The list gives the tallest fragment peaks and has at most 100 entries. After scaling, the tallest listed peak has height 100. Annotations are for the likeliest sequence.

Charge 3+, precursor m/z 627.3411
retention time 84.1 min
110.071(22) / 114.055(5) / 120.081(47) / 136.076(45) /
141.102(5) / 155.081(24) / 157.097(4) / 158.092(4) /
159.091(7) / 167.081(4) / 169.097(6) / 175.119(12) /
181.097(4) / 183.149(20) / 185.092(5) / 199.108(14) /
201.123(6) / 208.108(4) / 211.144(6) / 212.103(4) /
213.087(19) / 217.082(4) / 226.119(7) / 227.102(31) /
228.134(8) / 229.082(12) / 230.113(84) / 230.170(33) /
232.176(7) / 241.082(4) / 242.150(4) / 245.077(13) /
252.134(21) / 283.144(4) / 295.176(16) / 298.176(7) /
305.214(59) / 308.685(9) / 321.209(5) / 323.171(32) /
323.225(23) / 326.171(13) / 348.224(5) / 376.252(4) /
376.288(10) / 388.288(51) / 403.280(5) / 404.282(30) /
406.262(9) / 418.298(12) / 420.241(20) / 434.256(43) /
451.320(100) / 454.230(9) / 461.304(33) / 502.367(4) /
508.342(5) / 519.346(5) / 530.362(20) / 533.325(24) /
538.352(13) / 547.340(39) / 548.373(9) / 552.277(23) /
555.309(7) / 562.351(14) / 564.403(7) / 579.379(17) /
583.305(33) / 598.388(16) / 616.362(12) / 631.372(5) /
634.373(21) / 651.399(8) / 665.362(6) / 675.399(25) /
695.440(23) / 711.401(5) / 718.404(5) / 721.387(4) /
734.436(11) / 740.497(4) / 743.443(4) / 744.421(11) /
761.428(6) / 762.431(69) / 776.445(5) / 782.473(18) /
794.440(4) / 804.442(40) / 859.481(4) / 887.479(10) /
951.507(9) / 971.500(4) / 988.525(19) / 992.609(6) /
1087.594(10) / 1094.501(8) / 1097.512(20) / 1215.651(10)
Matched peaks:
230.11,y2 +PN
552.28,y6
665.36,y7 +L
404.28,b1 +(tmtpro)-V
533.33,b2 +E
634.37,b3 +T
762.43,b4 +Q
859.48,b5 +P
988.53,b6 +E
1087.59,b7 +V
1215.65,b8 +Q
212.10,y2-H2O
213.09,y2-NH3
616.36,b3-H2O
744.42,b4-H2O
971.50,b6-NH3
376.29,a1
734.44,a4
226.12,internal-GPA
252.13,internal-PGP
323.17,internal-PGPA
326.17,internal-PEV
454.23,internal-QPEV
305.21,cleaved tag
Putative peptide: (tmtpro)-VETQPEVQLPGPAPN, 0.99
Chemical formula: C77[13C]7H135N19[15N]2O27
Calculated mass: 1879.0012 Da
Mass error: +0.2 ppm
Organism: Mus musculus
Neutral mass: 1879.001 Da
Termini: one end was not made by the enzyme
Residues whose order the peaks leave open: P10-A13, P14-N15

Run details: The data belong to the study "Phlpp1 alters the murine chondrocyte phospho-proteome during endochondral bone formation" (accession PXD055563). The biological material was derived from Mus musculus. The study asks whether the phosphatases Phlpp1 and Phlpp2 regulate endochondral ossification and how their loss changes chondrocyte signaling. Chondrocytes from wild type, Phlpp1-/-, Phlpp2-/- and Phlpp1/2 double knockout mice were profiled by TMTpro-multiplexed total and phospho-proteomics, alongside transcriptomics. Sample details: material: chondrocytes; extract: total protein (unenriched); fraction: 05. Proteolysis: trypsin. The measurements were made on Orbitrap Fusion Lumos.